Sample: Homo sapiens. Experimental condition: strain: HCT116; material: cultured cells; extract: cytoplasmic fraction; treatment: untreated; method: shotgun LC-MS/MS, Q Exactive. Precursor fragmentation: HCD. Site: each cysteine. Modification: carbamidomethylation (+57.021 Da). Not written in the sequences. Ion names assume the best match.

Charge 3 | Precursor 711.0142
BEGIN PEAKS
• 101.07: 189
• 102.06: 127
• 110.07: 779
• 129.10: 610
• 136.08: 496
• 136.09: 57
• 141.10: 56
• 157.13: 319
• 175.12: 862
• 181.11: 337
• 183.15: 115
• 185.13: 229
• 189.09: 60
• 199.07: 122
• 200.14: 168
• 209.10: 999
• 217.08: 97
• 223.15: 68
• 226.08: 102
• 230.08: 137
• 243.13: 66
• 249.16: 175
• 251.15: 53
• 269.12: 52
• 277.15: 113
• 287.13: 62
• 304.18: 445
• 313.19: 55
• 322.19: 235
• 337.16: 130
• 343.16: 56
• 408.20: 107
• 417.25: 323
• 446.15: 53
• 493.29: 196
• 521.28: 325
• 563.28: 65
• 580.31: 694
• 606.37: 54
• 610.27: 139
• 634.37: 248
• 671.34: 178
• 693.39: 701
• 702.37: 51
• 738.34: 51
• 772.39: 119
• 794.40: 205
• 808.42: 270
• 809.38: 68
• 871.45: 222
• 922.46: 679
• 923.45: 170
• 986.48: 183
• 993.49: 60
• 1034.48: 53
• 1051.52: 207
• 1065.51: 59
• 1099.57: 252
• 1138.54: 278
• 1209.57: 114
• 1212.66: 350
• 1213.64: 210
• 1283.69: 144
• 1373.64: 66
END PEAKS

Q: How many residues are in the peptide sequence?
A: Its length is 18 residues.

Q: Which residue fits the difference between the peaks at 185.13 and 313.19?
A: Subtraction gives 128.06, which matches the residue mass of glutamine (Q) (128.06).

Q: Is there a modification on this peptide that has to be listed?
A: None to report.

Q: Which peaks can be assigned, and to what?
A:
ion	m/z
Q immonium	101.07
E immonium	102.06
H immonium	110.07
Y immonium	136.08
a2	157.13
y1	175.12
internal AH-CO	181.11
b2	185.13
internal SE-CO	189.09
internal SE-H2O	199.07
internal AH	209.10
internal SE	217.08
internal HI-CO	223.15
internal ND	230.08
internal LE	243.13
internal LY-CO	249.16
internal HI	251.15
internal LY	277.15
y2-NH3	287.13
b3	313.19
internal AHI	322.19
internal QAH	337.16
internal NDL	343.16
internal AQAH	408.20
y3	417.25
internal SEND	446.15
a5	493.29
b5	521.28
y4-NH3	563.28
y4	580.31
a6	606.37
b6	634.37
y5	693.39
b7	794.40
y6	808.42
b8	922.46
b9	993.49
y8-NH3	1034.48
y8	1051.52
y9	1138.54
b11	1209.57

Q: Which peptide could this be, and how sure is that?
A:
- LAQAHICQASENDLYLER, probability 0.99

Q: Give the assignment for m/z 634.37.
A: That's b6 at m/z 634.37, in other words the first 6 residues (LAQAHI), charge 1+.

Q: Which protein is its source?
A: Dynein axonemal assembly factor 5 (DNAAF5, Q86Y56), residues 479 to 496.

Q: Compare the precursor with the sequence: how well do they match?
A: Theoretical m/z 711.0127; mass error +2.0 ppm.